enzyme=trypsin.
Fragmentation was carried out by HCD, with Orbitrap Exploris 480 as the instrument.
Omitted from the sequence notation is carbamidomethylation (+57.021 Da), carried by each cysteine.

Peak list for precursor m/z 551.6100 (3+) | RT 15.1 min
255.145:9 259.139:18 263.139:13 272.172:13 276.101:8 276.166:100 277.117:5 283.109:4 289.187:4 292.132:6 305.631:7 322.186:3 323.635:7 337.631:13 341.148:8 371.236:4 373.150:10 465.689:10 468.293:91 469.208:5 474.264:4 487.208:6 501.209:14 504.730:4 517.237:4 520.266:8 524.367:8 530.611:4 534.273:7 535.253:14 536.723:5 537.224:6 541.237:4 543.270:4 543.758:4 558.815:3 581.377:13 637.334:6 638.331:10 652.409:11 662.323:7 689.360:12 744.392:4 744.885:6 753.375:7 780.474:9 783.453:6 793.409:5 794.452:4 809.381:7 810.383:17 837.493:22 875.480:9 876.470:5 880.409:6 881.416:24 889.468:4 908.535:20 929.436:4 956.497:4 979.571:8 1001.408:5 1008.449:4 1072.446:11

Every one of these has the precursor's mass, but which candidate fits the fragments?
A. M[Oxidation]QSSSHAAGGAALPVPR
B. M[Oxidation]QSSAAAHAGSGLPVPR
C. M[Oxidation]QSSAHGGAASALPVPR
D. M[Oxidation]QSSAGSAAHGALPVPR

Choose A, M[Oxidation]QSSSHAAGGAALPVPR. Matches (b and y ions) = 19 for A, 8 for B, 11 for C and 11 for D.

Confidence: confident, 99%
What each peak is: 272.172 (y2), 371.236 (y3), 468.293 (y4), 581.377 (y5), 652.409 (y6), 780.474 (y8), 837.493 (y9), 908.535 (y10), 979.571 (y11), 558.815 (y12(2+)), 689.360 (y15(2+)), 276.101 (b2), 337.631 (b6(2+)), 373.150 (b7(2+)), 465.689 (b10(2+)), 1001.408 (b11), 501.209 (b11(2+)), 1072.446 (b12), 536.723 (b12(2+)), 255.145 (y2-NH3), 637.334 (y14-NH3(2+)), 744.392 (y16-H2O(2+)), 744.885 (y16-NH3(2+)), 1008.449 (b12-CH4SO), 537.224 (b12(2+) 13C)